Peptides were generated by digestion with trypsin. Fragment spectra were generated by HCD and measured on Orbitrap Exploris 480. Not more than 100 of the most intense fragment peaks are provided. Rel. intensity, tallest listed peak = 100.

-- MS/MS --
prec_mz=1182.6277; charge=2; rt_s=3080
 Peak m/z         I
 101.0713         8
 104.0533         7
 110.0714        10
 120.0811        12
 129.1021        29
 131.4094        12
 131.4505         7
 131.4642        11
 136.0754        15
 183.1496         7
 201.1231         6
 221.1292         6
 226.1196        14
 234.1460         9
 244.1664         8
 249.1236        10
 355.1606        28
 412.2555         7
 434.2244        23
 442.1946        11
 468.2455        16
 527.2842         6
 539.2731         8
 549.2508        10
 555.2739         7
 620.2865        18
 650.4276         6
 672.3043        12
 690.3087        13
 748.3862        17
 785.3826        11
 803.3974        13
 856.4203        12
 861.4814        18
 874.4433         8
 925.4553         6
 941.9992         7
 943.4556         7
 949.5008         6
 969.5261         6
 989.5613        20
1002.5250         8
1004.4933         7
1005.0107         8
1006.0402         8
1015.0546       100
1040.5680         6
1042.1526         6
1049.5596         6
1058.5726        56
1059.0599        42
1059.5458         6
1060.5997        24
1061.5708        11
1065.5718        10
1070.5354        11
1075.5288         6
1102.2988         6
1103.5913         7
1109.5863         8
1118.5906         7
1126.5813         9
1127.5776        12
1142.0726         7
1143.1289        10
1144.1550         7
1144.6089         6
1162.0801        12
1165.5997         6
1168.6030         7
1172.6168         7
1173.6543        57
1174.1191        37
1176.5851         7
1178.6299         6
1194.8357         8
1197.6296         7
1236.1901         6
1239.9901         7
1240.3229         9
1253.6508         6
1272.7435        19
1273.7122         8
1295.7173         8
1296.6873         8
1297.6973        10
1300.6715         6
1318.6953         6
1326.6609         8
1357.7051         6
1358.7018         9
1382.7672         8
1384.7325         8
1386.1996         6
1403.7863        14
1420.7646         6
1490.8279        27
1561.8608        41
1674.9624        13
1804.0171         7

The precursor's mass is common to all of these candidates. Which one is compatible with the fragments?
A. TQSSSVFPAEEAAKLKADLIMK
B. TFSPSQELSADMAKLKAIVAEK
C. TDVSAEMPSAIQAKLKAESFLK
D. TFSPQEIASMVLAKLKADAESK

Which one? D, TFSPQEIASMVLAKLKADAESK.

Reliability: 0.99
Matched peaks:
| m/z | ion |
|---|---|
| 234.1460 | y2 |
| 434.2244 | y4 |
| 549.2508 | y5 |
| 620.2865 | y6 |
| 748.3862 | y7 |
| 861.4814 | y8 |
| 989.5613 | y9 |
| 1060.5997 | y10 |
| 1272.7435 | y12 |
| 1403.7863 | y13 |
| 1490.8279 | y14 |
| 1561.8608 | y15 |
| 1674.9624 | y16 |
| 1804.0171 | y17 |
| 1015.0546 | y19^2+ |
| 1058.5726 | y20^2+ |
| 249.1236 | b2 |
| 690.3087 | b6 |
| 803.3974 | b7 |
| 874.4433 | b8 |
| 1109.5863 | b21^2+ |
| 129.1021 | y1-H2O |
| 1006.0402 | y19-H2O^2+ |
| 1049.5596 | y20-H2O^2+ |
| 672.3043 | b6-H2O |
| 785.3826 | b7-H2O |
| 856.4203 | b8-H2O |
| 943.4556 | b9-H2O |
| 221.1292 | a2 |
| 1174.1191 | p-NH3^2+ |
| 226.1196 | int(PQ) |
| 355.1606 | int(PQE) |
| 442.1946 | int(SPQE) |
| 468.2455 | int(PQEI) |
| 101.0713 | imm. Q |
| 104.0533 | imm. M |
| 120.0811 | imm. F |